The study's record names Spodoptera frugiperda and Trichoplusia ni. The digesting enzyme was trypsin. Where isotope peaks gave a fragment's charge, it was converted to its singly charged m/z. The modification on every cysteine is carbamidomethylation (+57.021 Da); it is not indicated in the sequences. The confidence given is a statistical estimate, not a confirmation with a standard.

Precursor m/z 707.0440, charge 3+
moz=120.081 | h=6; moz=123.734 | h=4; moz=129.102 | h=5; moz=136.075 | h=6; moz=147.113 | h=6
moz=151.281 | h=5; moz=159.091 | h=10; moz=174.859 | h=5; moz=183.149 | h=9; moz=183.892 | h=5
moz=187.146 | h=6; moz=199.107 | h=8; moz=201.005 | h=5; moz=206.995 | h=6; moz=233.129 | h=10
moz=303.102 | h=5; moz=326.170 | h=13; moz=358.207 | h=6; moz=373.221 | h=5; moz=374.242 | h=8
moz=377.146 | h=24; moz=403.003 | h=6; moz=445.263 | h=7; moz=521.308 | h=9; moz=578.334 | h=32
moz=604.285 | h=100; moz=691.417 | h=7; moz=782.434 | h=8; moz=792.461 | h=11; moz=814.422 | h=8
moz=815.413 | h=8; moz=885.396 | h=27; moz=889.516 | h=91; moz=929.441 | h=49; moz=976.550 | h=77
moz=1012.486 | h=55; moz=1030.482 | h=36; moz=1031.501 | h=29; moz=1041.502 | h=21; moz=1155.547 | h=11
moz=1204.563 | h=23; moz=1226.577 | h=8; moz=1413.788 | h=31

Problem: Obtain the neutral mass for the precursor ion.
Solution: Result 2118.110 Da; calc: (m/z − 1.00728) × 3.

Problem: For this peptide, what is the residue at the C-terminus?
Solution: The residue is lysine (K).

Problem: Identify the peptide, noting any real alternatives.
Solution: RFNGEPIDTISPTLGFNIK
Certainty: secure

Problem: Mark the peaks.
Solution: 120.081 = imm(F), 129.102 = y1-H2O, 147.113 = y1, 199.107 = internal PT, 326.170 = internal PID, 374.242 = y3, 445.263 = y8 2+, 521.308 = y4, 578.334 = y5, 604.285 = b5, 691.417 = y6, 792.461 = y7, 814.422 = b7, 889.516 = y8, 929.441 = b8, 976.550 = y9, 1012.486 = b9-H2O, 1030.482 = b9

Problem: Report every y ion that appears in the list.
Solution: y1, y3, y4, y5, y6, y7, y8 and y9.